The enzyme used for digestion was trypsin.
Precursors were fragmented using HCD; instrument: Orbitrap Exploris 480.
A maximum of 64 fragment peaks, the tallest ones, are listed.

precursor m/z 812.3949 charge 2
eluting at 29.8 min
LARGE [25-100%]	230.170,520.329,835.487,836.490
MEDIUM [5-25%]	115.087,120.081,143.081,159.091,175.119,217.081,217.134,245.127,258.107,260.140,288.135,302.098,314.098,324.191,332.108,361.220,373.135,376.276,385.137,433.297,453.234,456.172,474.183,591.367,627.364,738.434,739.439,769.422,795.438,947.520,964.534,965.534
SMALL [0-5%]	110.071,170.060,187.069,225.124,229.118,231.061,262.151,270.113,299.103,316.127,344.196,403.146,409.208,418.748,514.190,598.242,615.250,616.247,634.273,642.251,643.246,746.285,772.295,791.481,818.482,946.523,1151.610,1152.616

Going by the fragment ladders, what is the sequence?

Taking the precursor at m/z 812.3949 with its charge of 2+, we get a neutral mass of 1622.775 Da.

y ions read from the C-terminal end; the starting point is water plus a proton (19.018):
y1 376.276: +357.258 = K(+229.16)
y2 433.297: +57.021 = G
y3 520.329: +87.032 = S
y4 591.367: +71.038 = A
y5 738.434: +147.067 = F
y6 835.487: +97.053 = P
y7 964.534: +129.047 = E
What is left from the last y ion to MH+: 659.25 = a gap, left open

Take a proton (1.007) as the start and read the b series from the N-terminus:
b2 143.081: +142.074 = possibly A + A
b3 258.107: +115.026 = D
b4 373.135: +115.028 = D
b5 474.183: +101.048 = T

Given the precursor mass, the b ion at 474.183 and the y ion at 964.534 break bonds that are 186.07 apart: W

Sequence with mass gaps: [gap 142.074]DDTWEPFASGK[TMT6plex].

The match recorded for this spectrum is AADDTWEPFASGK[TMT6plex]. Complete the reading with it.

The gap of 142.074 is AA, calculated 142.074.
Calculated mass 1622.778 Da; observed 1622.775 Da.

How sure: 99%
Fragment matches: a2+ (115.09); imm(F) (120.08); b2+ (143.08); imm(W) (159.09); tag ion (230.17); b3+ (258.11); int. ADD (302.10); int. DDT-H2O (314.10); int. DDT (332.11); b4+ (373.14); y1+ (376.28); int. ADDT (403.15); y2+ (433.30); b5-H2O+ (456.17); b5+ (474.18); y3+ (520.33); y4+ (591.37); b6-H2O+ (642.25); y5+ (738.43); y6+ (835.49); y7-H2O+ (946.52); y7+ (964.53)